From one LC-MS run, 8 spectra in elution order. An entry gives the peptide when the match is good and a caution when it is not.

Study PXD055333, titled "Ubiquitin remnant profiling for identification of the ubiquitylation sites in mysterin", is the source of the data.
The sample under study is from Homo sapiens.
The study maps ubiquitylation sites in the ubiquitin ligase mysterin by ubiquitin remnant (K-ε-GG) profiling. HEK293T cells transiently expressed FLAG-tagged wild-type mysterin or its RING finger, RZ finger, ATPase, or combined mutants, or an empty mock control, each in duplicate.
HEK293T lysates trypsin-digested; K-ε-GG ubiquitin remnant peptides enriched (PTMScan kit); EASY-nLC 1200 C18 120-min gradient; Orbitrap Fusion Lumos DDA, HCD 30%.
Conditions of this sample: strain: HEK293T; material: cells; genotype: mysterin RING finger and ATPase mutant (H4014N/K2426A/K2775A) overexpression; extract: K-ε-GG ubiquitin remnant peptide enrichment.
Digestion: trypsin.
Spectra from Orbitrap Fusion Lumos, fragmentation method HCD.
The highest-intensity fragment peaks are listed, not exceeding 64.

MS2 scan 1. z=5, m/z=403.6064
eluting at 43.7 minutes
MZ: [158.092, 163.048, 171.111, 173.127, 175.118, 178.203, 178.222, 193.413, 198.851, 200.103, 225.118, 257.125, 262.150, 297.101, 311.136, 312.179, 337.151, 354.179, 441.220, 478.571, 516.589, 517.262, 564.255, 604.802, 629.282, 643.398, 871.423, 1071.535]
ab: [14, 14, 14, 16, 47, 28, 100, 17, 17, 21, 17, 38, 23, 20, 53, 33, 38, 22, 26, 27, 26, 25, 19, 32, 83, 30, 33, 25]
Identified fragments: y1-17 = 158.092 | y1 = 175.118 | b2 = 200.103 | b3 = 257.125 | y2 = 312.179 | b4-17 = 337.151 | b4 = 354.179 | y3 = 441.220 | y12^3+ = 516.589 | int PNQHS = 564.255 | y9^2+ = 604.802 | y5 = 629.282 | y6 = 871.423 | y8 = 1071.535
Top hit: AQGPLPNQHSLK[+114.0429]GMEHR (prob. 99%)
Error: -0.3 ppm | Bond coverage: 11 of 16

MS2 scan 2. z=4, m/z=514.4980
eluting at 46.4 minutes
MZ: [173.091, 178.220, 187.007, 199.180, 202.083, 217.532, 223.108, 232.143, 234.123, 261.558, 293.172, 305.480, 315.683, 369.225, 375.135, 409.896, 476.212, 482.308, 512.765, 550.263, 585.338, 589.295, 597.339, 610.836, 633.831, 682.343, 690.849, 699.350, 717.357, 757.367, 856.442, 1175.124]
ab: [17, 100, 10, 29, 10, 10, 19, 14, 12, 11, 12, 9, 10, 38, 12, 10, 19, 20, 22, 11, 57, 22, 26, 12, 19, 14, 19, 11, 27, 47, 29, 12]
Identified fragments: a2 = 223.108 | y5^2+ = 293.172 | y9^2+ = 512.765 | y5 = 585.338 | y10^2+ = 633.831 | y11-17^2+ = 682.343 | y11^2+ = 690.849
Top hit: YSNFYNK[+114.0429]SQSHPALER (prob. 90%)
Error: +1.1 ppm | Bond coverage: 4 of 15

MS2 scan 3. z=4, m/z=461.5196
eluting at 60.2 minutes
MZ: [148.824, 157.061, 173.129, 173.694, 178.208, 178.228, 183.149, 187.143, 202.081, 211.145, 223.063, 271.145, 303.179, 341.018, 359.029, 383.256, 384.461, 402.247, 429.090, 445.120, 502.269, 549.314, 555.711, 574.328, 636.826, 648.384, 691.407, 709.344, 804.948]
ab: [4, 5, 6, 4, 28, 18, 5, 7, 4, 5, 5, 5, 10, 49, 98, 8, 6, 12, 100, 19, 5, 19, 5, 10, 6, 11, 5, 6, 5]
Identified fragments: b2-18 = 157.061 | b6-18^2+ = 271.145 | y3 = 303.179 | y4 = 402.247 | y5 = 549.314 | y6 = 648.384
Top hit: SSAQGKPLALK[+114.0429]VFVAGR (prob. 45%); SSAQGK[+114.0429]PLALKVFVAGR (prob. 45%)
The site of the modification is ambiguous.

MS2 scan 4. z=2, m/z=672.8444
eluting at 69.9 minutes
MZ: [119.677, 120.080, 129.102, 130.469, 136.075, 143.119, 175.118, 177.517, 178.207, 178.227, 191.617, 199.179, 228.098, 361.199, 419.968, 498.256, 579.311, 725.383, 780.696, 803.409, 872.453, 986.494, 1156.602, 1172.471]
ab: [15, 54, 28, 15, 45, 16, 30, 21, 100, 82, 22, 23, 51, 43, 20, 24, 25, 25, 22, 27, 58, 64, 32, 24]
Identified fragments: F immonium = 120.080 | y1 = 175.118 | b3-18 = 228.098 | y2 = 361.199 | y3 = 498.256 | y5 = 725.383 | y6 = 872.453 | y7 = 986.494 | y9 = 1156.602
Top hit: STGLNFNLHWR (prob. 99%)
Error: +0.6 ppm | Bond coverage: 7 of 10

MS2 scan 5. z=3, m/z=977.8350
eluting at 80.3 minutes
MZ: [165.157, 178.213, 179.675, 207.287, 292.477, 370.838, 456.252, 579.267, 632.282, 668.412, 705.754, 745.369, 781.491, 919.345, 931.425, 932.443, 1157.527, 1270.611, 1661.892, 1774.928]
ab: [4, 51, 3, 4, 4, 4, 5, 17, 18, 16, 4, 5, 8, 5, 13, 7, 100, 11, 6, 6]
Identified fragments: b3 = 456.252 | y10^2+ = 579.267 | y5 = 632.282 | b5 = 668.412 | y6 = 745.369 | b6 = 781.491 | y8 = 931.425 | y10 = 1157.527 | y11 = 1270.611 | b15 = 1661.892
Top hit: K[+114.0429]NVLVIGTTGSQTTFLPEGELPEC[+57.0215]AR (prob. 90%)
Error: +0.8 ppm | Bond coverage: 8 of 25

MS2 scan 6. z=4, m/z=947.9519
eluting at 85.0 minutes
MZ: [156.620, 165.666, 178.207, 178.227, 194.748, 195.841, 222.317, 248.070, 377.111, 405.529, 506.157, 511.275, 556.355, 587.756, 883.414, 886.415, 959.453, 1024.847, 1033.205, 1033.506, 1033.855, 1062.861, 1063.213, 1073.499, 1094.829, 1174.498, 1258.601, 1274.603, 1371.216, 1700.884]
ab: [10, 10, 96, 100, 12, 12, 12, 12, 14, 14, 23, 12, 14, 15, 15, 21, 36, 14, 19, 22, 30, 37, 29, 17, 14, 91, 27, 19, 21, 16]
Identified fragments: b2 = 248.070 | b3 = 377.111 | b4 = 506.157 | y11^2+ = 587.756 | y18^2+ = 959.453 | y11 = 1174.498 | b21^2+ = 1258.601 | y24^2+ = 1371.216
Top hit: C[+57.0215]SEEVSPMQLIK[+114.0429]QNIFGPSQKVPGGEQEDAESR (prob. 55%); C[+57.0215]SEEVSPMQLIKQNIFGPSQK[+114.0429]VPGGEQEDAESR (prob. 5%)
The site of the modification is ambiguous.

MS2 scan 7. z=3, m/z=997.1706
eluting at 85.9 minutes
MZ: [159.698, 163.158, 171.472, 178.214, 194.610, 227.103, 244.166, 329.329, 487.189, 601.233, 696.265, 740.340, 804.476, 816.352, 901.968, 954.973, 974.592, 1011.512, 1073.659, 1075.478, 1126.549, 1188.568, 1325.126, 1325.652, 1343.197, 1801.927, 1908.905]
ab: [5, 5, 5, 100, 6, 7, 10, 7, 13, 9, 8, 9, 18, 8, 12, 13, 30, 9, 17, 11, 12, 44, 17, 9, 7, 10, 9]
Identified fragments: y8 = 804.476 | y10 = 974.592 | y11 = 1073.659 | b9 = 1075.478 | b10 = 1188.568 | y17 = 1801.927
Top hit: K[+114.0429]GEQM[+15.9949]NSAVLPEMENQVAVSSLSAVIK (prob. 60%)

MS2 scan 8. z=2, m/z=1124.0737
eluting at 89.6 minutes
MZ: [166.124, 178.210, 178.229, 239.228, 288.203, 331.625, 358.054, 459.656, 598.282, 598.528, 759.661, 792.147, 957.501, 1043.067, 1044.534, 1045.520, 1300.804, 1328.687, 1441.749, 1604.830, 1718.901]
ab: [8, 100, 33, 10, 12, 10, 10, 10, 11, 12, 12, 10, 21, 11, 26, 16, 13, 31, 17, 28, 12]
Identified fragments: y2 = 288.203 | y9 = 957.501 | y10 = 1044.534 | y13 = 1328.687 | y15 = 1604.830
Top hit: [+42.0106]-MNK[+114.0429]LYIGNLSPAVTADDLR (prob. 90%)
Error: -1.6 ppm | Bond coverage: 5 of 18